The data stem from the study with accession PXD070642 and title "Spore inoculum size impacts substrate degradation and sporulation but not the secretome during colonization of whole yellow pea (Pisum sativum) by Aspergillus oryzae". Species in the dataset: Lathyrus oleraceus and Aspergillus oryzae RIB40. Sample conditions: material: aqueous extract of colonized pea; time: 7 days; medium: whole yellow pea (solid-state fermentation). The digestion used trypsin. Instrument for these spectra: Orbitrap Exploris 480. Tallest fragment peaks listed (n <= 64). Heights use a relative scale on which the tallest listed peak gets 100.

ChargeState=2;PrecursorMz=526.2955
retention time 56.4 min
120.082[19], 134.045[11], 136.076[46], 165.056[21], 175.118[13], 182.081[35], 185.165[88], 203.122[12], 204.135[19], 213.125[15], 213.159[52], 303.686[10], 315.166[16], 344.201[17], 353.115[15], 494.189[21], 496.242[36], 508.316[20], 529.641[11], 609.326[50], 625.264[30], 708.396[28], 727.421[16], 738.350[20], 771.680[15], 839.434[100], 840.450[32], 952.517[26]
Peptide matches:
1. VLMVLYEGK (0.99)
PTMs: none
Calculated monoisotopic mass: 1050.5784 Da
Backbone bonds with an ion: 6 of 8
Fragment annotation:
ion	m/z
y2+	204.14
y4+	496.24
y5+	609.33
y6+	708.40
y7+	839.43
y8+	952.52
b2+	213.16
b3+	344.20
y3-H2O+	315.17
a2+	185.17
immonium Y	136.08